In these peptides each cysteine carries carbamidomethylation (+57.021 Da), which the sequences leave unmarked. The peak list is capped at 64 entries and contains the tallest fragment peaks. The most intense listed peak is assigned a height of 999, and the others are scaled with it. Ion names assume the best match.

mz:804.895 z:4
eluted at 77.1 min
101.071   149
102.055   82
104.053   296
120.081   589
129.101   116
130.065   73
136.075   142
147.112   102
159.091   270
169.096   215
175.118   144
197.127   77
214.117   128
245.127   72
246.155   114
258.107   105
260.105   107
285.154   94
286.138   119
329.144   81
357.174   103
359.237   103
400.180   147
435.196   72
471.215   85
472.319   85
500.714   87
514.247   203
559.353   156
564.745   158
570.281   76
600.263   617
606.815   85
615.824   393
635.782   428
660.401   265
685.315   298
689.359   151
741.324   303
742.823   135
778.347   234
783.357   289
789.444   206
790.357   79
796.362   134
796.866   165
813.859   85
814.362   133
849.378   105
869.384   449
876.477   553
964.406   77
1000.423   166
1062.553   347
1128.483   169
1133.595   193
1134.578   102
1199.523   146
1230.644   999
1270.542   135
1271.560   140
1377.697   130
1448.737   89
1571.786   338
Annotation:
  101.071 imm(Q)
  102.055 imm(E)
  104.053 imm(M)
  120.081 imm(F)
  159.091 imm(W)
  169.096 internal-PA
  175.118 y1
  197.127 b2
  214.117 internal-AAA
  245.127 internal-FP
  246.155 y2
  258.107 internal-DAA
  260.105 internal-MQ
  285.154 internal-AAAA
  286.138 internal-STP
  329.144 internal-DAAA
  357.174 internal-AAVD
  359.237 y3
  472.319 y4
  514.247 b5
  559.353 y5
  606.815 y11-H2O++
  615.824 y11++
  660.401 y6
  689.359 y12++
  789.444 y7
  869.384 b8
  876.477 y8
  1000.423 b9
  1062.553 y9
  1128.483 b10
  1133.595 y10
  1199.523 b11
  1230.644 y11
  1270.542 b12
  1377.697 y12
  1448.737 y13
Leading candidate: VPESTPEEMQAAVDAAAAAFPAWSETSILAR (confidence 0.55) or PVESTPEEMQAAVDAAAAAFPAWSETSILAR (confidence 0.40)
The peaks leave doubt about the order of one residue pair.

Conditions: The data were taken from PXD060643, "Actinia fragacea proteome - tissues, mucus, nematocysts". The biological source of the sample is Actinia fragacea. Conditions of this sample: material: nematocysts; extract: SDT buffer protein extract, trypsin digest. Protease for the digest: trypsin. Instrument for these spectra: Q Exactive HF.